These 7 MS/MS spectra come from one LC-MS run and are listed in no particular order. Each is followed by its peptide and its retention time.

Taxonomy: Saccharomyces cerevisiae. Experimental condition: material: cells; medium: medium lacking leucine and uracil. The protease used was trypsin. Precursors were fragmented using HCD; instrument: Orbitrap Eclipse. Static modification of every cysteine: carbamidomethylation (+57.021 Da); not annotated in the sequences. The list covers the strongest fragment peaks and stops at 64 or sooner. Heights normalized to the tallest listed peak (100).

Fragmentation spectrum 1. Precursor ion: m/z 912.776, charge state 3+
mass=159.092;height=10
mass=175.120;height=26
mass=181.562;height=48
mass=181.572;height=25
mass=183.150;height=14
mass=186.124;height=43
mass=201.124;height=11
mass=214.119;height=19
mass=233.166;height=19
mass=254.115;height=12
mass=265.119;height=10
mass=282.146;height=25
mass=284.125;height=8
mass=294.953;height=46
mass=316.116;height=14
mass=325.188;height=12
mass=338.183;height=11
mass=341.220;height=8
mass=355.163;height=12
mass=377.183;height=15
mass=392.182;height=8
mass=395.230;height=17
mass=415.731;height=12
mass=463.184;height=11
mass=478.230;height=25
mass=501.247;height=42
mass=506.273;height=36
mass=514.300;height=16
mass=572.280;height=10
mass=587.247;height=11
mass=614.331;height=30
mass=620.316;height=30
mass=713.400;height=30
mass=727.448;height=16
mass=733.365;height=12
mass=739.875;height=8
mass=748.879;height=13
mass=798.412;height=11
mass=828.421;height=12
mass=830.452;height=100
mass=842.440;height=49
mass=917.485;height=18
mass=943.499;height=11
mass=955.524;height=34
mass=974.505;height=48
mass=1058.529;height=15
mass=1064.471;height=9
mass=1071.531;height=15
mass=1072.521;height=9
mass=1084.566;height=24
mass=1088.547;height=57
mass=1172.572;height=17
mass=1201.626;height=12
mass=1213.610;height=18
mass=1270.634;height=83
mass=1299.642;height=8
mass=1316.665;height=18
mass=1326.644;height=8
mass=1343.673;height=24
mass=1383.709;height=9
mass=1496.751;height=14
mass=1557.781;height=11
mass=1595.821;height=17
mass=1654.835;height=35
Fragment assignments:
175.120 y1
186.124 a2
214.119 b2
284.125 internal PEG
316.116 internal GEE
338.183 y2
355.163 internal PEGA
377.183 b3
478.230 b4
501.247 y3
614.331 y4
713.400 y5
842.440 y6
955.524 y7
1064.471 b10-H2O
1072.521 y19-H2O++
1084.566 y8
1213.610 y9
1270.634 y10
1383.709 y11
1557.781 y13
1654.835 y14
Candidate: NVYTPEGASYPSSIGEEIEVLYYR (0.99)
Recorded at 86.4 min

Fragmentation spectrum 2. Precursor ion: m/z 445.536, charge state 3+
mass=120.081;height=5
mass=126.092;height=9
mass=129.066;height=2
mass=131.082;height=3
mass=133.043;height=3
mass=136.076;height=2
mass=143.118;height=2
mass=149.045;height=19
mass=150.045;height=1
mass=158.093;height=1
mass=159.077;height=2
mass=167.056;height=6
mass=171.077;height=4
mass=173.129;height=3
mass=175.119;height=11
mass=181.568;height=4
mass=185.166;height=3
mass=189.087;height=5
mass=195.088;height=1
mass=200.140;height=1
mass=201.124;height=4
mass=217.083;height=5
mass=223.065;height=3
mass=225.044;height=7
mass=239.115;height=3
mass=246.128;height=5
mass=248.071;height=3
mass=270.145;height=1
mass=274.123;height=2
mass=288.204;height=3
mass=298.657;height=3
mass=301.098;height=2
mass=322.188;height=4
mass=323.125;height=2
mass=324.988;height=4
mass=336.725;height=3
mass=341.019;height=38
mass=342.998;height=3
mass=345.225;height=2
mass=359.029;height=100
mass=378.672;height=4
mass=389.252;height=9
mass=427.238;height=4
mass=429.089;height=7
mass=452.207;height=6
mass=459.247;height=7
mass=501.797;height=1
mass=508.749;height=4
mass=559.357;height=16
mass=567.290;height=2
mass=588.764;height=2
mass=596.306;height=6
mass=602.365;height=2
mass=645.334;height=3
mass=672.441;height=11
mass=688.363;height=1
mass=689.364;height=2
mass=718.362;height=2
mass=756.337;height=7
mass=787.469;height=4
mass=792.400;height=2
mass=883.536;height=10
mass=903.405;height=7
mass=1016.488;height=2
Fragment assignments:
120.081 imm. F
131.082 a2
133.043 imm. C(cam)
158.093 y1-NH3
159.077 b2
175.119 y1
298.657 y4++
301.098 b3-H2O
322.188 y2
378.672 y5++
452.207 y6++
459.247 y3
508.749 y7++
588.764 y8++
596.306 y4
756.337 y5
903.405 y6
1016.488 y7
Candidate: ASCLFCHHFR (0.99)
Recorded at 28.0 min

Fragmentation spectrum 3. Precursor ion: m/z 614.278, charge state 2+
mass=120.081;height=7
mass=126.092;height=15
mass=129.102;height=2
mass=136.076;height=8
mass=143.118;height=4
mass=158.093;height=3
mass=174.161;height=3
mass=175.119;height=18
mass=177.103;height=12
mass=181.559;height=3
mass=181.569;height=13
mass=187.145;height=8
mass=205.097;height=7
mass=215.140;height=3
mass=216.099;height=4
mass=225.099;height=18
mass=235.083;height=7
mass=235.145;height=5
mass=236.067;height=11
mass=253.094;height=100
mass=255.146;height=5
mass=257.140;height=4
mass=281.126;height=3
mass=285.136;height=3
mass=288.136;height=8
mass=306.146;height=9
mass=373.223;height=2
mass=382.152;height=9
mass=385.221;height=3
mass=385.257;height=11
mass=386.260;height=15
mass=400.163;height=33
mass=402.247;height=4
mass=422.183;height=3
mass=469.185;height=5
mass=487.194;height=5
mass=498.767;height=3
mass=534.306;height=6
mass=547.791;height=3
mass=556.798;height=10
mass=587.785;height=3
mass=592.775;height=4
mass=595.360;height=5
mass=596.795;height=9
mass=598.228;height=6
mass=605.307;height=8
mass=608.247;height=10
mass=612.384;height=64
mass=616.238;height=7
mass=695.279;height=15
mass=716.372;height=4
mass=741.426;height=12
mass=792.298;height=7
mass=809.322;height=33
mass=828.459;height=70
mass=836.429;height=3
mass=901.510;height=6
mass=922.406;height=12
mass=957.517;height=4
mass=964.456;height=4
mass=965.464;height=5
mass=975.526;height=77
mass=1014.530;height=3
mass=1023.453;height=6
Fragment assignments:
120.081 imm. F
158.093 y1-NH3
175.119 y1
177.103 a2
205.097 b2
288.136 b3-H2O
306.146 b3
422.183 y3
608.247 y5
695.279 y6
792.298 y7-NH3
809.322 y7
922.406 y8
1023.453 y9
Candidate: GFTLNSGECSR (0.99)
Recorded at 29.9 min

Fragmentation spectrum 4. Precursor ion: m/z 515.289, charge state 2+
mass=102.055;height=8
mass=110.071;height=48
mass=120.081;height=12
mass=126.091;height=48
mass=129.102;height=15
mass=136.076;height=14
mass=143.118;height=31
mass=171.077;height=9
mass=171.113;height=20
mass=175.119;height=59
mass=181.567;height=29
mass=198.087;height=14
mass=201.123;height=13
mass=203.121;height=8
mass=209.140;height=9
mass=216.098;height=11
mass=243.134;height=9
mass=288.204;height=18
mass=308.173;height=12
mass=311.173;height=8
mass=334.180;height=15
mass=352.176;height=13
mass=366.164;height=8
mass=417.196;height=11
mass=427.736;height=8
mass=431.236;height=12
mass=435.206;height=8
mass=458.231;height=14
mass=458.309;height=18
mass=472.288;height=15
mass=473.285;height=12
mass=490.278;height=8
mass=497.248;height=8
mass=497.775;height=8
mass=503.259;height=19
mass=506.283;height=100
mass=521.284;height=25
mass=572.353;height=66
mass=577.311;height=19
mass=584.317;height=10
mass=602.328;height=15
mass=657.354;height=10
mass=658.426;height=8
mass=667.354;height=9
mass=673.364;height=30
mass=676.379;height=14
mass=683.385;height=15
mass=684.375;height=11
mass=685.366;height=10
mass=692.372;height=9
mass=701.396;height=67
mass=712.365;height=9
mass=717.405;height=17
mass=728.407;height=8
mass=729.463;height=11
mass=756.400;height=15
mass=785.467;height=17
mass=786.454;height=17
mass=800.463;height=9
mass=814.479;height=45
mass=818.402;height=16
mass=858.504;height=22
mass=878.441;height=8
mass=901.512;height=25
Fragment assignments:
102.055 imm. E
126.091 imm. K(ac)-NH3
143.118 imm. K(ac)
175.119 y1
198.087 b2-H2O
216.098 b2
288.204 y2
311.173 b3-H2O
458.309 y3
506.283 p-H2O++
572.353 y4
683.385 y5-H2O
684.375 y5-NH3
701.396 y5
814.479 y6
901.512 y7
Candidate: QSLENK[Acetyl]LR (0.99)
Recorded at 34.3 min

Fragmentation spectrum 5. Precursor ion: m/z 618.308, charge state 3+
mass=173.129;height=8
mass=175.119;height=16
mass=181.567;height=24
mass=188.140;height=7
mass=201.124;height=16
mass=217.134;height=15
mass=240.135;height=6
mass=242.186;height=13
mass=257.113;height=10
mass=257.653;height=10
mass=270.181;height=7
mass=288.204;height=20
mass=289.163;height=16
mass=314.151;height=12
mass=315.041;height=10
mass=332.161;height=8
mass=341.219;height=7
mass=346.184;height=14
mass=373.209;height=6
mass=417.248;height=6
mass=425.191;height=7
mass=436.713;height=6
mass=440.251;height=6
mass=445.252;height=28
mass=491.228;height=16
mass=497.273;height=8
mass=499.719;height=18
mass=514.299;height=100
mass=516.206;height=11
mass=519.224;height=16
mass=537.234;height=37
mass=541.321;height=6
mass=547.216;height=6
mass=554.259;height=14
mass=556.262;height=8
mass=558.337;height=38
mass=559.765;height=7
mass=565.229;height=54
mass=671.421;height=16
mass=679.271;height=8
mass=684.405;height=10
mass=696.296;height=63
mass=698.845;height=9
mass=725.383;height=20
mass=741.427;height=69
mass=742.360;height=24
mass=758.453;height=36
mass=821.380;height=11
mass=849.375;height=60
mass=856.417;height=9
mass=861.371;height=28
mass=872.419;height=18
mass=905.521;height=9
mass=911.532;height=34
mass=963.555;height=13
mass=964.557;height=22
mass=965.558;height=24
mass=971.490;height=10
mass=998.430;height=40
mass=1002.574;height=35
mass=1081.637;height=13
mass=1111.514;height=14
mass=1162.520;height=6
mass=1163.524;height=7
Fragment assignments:
175.119 y1
257.113 b2
289.163 y2
499.719 y8++
556.262 y9++
698.845 y12++
742.360 y13++
856.417 y15++
861.371 y7
998.430 y8
1111.514 y9
Candidate: [Acetyl]-VDLSTALIHGDDK[Acetyl]DNR (0.99)
Recorded at 68.6 min

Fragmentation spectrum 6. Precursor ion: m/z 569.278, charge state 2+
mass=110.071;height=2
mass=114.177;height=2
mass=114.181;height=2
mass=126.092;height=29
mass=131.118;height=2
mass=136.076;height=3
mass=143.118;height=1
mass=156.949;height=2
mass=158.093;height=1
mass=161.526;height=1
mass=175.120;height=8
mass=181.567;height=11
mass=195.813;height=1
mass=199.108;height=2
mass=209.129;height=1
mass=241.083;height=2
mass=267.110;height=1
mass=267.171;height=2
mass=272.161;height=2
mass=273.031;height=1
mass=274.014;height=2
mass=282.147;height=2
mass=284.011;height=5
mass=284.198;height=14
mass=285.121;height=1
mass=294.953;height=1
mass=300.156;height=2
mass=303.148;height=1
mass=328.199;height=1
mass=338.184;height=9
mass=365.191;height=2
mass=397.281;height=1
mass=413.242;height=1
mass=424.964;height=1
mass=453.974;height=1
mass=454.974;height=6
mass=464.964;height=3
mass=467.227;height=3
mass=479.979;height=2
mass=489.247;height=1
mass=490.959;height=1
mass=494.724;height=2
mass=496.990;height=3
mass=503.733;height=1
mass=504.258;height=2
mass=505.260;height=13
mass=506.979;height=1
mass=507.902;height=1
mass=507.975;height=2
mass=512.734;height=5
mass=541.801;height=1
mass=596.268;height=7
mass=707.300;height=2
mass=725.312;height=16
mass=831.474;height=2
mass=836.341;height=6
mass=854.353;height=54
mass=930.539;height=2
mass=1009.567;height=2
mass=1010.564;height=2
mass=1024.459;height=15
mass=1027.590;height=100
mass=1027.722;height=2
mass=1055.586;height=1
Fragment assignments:
126.092 imm. K(ac)-NH3
136.076 imm. Y
143.118 imm. K(ac)
158.093 y1-NH3
175.120 y1
267.171 b2-NH3
284.198 b2
338.184 y2
413.242 b3
467.227 y3
503.733 y7-H2O++
512.734 y7++
596.268 y4
707.300 y5-H2O
725.312 y5
836.341 y6-H2O
854.353 y6
1024.459 y7
Candidate: LK[Acetyl]EEEEYR (0.99)
Recorded at 20.0 min

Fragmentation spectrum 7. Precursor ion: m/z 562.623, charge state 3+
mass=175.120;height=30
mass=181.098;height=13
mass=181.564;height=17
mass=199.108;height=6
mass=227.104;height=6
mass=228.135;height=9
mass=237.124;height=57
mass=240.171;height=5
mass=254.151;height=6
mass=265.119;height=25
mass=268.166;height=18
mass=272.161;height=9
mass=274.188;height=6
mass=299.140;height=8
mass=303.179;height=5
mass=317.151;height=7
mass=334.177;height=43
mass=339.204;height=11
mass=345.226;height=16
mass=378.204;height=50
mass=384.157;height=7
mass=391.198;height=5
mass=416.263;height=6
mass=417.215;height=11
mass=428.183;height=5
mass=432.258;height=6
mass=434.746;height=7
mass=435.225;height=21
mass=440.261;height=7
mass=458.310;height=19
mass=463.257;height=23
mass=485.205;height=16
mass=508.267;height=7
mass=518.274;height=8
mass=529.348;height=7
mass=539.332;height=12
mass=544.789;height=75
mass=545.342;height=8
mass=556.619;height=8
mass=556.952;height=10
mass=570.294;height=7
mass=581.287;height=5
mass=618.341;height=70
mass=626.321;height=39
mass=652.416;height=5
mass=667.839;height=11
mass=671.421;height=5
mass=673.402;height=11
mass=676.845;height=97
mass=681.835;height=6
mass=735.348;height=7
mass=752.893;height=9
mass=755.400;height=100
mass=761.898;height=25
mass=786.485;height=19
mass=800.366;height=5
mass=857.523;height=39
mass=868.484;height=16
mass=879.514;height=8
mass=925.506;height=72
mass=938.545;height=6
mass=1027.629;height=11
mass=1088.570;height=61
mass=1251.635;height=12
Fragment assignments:
175.120 y1
237.124 internal TY-CO
254.151 internal K[Acetyl]T-H2O
265.119 internal TY
272.161 internal K[Acetyl]T
274.188 y2
317.151 b2-NH3
334.177 b2
345.226 y3
378.204 y6++
384.157 internal YYG
417.215 b3-H2O
428.183 internal TYY
434.746 y7++
435.225 b3
458.310 y4
463.257 y8++
485.205 internal TYYG
508.267 y12+++
544.789 y9++
556.619 p-H2O+++
556.952 p-NH3+++
618.341 y5
626.321 y10++
667.839 y11-H2O++
676.845 y11++
752.893 y12-H2O++
755.400 y6
761.898 y12++
800.366 b6-H2O
868.484 y7
925.506 y8
1088.570 y9
1251.635 y10
Candidate: YK[Acetyl]TYYGIHCLAVR (0.99)
Recorded at 49.5 min